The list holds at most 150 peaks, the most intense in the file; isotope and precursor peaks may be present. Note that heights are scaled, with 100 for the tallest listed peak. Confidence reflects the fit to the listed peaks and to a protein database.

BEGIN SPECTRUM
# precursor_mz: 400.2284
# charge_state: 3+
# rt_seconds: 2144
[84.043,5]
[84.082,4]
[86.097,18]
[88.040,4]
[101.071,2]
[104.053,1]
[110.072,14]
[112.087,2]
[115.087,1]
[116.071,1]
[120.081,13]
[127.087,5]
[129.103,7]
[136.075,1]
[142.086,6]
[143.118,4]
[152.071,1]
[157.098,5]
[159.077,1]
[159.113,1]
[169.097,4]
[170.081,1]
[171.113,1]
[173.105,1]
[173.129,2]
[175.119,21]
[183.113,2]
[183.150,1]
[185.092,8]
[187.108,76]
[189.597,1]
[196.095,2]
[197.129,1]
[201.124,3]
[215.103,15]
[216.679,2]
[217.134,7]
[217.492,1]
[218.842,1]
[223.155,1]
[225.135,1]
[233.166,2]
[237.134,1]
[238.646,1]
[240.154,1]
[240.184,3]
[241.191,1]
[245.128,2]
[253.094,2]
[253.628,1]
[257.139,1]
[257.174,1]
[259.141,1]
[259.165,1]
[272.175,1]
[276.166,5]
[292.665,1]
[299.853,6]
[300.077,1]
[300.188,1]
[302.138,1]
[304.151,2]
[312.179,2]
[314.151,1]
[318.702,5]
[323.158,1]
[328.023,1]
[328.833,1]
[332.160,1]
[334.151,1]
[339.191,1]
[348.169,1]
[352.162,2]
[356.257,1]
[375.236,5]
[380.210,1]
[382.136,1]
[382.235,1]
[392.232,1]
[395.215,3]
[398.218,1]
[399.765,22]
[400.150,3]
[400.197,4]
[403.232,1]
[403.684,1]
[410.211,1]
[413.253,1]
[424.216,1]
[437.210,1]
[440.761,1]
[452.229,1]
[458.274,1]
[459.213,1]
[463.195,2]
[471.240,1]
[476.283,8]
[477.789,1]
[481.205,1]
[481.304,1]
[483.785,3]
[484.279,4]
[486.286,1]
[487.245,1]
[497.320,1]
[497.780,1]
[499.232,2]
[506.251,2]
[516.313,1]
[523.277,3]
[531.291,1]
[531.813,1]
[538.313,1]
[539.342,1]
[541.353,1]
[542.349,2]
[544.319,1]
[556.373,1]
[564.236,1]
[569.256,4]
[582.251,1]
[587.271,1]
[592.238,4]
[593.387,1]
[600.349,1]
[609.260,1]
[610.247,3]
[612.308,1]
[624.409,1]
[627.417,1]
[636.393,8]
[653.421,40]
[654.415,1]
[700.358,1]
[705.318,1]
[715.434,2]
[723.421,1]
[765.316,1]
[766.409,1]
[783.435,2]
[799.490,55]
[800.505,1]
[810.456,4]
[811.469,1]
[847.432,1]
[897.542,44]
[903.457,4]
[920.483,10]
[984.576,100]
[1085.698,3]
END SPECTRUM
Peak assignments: 175.12 (y1 +R) | 556.37 (y4 +PRK) | 653.42 (y5 +P) | 897.54 (y7 +PF) | 299.85 (y7+++) | 984.58 (y8 +S) | 215.10 (b2 +DV) | 302.14 (b3 +S) | 539.34 (y4-NH3) | 636.39 (y5-NH3) | 318.70 (y5-NH3++) | 392.23 (y6-NH3++) | 440.76 (y7-NH3++) | 483.79 (y8-H2O++) | 484.28 (y8-NH3++) | 88.04 (a1) | 187.11 (a2) | 157.10 (internal SP-CO) | 185.09 (internal SP) | 217.13 (internal PF-CO) | 245.13 (internal PF) | 314.15 (internal SPF-H2O) | 332.16 (internal SPF) | 84.08 (immonium K-NH3) | 112.09 (immonium R-NH3) | 120.08 (immonium F) | 300.19 (y7+++ isotope)
Putative peptide: DVSPFPPRKR
Match probability: 0.95
Alternative assignments: nothing close
Modified residues: none
Chemical formula: C54H87N17O14
Monoisotopic mass: 1197.6618 Da
Precursor error: +1.3 ppm
Matched intensity: 56%
Backbone bonds with an ion: 5 of 9
From protein: Protein ECT2 (ECT2, Q9H8V3)
Protein positions: 395-404
Taxon: Homo sapiens
Measured neutral mass: 1197.663 Da

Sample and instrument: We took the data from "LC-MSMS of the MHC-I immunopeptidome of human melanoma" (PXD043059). The sample under study is from Homo sapiens. Conditions of this sample: extract: MHC class I immunoprecipitated peptides. Protease digestion: not performed. Note that the instrument was orbitrap.